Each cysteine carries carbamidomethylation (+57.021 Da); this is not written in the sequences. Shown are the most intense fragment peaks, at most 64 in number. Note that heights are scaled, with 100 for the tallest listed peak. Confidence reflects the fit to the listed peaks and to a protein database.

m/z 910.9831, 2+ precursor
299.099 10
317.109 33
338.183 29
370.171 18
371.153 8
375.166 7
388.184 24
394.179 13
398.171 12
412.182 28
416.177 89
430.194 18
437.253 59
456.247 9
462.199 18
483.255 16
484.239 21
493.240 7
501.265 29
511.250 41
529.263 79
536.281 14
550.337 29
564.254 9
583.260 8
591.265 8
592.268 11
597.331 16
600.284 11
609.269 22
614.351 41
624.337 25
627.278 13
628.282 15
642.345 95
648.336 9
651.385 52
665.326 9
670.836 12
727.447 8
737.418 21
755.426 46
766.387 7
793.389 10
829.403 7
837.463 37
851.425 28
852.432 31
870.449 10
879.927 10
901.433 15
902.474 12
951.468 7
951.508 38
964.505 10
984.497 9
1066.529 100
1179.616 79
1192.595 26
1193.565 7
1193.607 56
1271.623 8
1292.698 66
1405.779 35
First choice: GSGDVILLDNWTIVYR
Reliability: 0.99
Formula: C83H129N21O25 | Calculated mass: 1819.9468 Da | Precursor mass error: +2.6 ppm | Matched intensity: 69% | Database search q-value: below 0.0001 | Measured neutral mass: 1819.952 Da | Order not shown by the fragments: G1-D4, Y15-R16
Assignments:
m/z 299.099: b4-H2O
m/z 317.109: b4
m/z 338.183: y2
m/z 388.184: a5
m/z 398.171: b5-H2O
m/z 416.177: b5
m/z 437.253: y3
m/z 456.247: internal LLDN
m/z 501.265: a6
m/z 511.250: b6-H2O
m/z 529.263: b6
m/z 550.337: y4
m/z 614.351: a7
m/z 624.337: b7-H2O
m/z 642.345: b7
m/z 651.385: y5
m/z 737.418: b8-H2O
m/z 755.426: b8
m/z 837.463: y6
m/z 852.432: b9-H2O
m/z 870.449: b9
m/z 902.474: prec-NH3²⁺
m/z 951.508: y7
m/z 984.497: b10
m/z 1066.529: y8
m/z 1179.616: y9
m/z 1271.623: b12
m/z 1292.698: y10
m/z 1405.779: y11

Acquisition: The analysed material came from Adineta vaga. Recorded for this sample: material: whole animal soluble protein extract. The peptides result from digestion with trypsin. Spectra from timsTOF Pro.